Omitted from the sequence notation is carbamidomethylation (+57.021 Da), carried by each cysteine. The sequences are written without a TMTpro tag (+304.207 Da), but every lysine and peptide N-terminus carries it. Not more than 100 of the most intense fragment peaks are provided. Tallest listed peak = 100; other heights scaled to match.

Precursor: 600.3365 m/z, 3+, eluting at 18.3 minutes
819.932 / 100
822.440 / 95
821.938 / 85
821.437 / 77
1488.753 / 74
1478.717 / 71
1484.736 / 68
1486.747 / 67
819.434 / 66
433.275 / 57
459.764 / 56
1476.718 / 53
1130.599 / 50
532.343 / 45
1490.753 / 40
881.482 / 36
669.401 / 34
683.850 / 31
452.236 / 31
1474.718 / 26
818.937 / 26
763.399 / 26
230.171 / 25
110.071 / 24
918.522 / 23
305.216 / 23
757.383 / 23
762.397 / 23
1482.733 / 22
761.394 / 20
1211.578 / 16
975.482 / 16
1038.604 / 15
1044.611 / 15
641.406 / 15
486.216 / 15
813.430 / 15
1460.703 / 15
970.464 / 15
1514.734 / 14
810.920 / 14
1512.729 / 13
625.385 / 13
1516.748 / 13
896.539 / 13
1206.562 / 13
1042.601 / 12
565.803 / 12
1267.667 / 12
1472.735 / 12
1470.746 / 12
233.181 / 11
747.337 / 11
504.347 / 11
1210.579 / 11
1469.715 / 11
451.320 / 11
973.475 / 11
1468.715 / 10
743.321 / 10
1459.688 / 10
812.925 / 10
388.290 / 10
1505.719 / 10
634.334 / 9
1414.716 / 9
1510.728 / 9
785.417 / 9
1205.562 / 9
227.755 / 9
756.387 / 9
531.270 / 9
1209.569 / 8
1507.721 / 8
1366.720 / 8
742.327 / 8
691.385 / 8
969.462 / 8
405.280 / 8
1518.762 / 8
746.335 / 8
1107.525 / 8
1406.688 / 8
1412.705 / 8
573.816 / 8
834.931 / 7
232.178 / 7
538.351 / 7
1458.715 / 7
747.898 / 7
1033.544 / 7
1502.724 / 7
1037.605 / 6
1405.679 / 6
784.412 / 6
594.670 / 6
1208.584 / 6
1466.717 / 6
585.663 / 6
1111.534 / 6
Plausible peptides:
#1 QVHPDTGISSK with a sodium ion in place of a proton (+21.982 Da); the site is not settled [90%]
Neutral mass: 1797.988 Da
Fragment assignments: 110.07 (Imm-H); 305.22 (tag ion); 405.28 (a1); 433.28 (b1); 451.32 (y1); 452.24 (b5²⁺); 504.35 (a2); 531.27 (b7²⁺); 532.34 (b2); 538.35 (y2); 565.80 (y8²⁺); 625.39 (y3); 634.33 (y9²⁺); 641.41 (a3); 669.40 (b3); 896.54 (y6); 1033.54 (y7); 1130.60 (y8); 1267.67 (y9); 1366.72 (y10)

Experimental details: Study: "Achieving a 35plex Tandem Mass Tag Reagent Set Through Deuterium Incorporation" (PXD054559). In terms of species, the sample is from Homo sapiens. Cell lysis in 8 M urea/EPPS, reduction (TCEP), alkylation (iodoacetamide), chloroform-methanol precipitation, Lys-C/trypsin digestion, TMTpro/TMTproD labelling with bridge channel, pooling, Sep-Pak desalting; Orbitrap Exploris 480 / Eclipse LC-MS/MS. Experimental condition: material: cells. Protease: trypsin. These are HCD spectra.